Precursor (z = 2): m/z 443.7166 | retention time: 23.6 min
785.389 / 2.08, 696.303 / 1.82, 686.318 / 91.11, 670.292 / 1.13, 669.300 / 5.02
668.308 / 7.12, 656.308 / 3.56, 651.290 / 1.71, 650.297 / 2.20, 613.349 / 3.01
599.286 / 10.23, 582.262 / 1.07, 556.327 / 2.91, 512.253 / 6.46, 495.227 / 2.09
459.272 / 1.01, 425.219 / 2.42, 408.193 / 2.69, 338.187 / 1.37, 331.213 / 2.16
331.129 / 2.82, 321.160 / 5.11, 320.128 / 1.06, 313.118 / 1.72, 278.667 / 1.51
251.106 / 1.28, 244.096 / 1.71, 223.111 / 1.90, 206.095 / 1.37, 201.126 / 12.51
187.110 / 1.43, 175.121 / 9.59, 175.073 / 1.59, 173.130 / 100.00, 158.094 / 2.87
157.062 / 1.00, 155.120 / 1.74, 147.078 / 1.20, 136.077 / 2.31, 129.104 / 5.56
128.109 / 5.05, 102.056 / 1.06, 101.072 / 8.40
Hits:
  TVSSSSYR - secure
Modified residues: none
Formula: C36H59N11O15
Error: -0.6 ppm
Matched intensity: 83%
Cleavages seen: 7 of 7
Neutral mass: 885.419 Da
Explained peaks: 136.08 imm. Y; 147.08 SS-CO internal; 157.06 SS-H2O internal; 158.09 y1-NH3+; 173.13 a2+; 175.07 SS internal; 175.12 y1+; 187.11 VS internal; 201.13 b2+; 223.11 SY-CO internal; 251.11 SY internal; 321.16 y2-NH3+; 338.19 y2+; 408.19 y3-NH3+; 425.22 y3+; 495.23 y4-NH3+; 512.25 y4+; 582.26 y5-NH3+; 599.29 y5+; 668.31 y6-H2O+; 686.32 y6+; 785.39 y7+
Apparently also in the isolation window: GSEGPQGVR [z=2] - 331.13 b4+; 331.21 y3+; 459.27 y4+; 556.33 y5+; 613.35 y6+

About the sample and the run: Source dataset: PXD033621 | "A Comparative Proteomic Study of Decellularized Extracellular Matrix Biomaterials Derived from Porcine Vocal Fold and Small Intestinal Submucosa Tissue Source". The biological source of the sample is Sus scrofa. Conditions of this sample: material: small intestinal submucosa; treatment: decellularized (commercial). The proteins were cleaved with trypsin. Spectra from Orbitrap Fusion.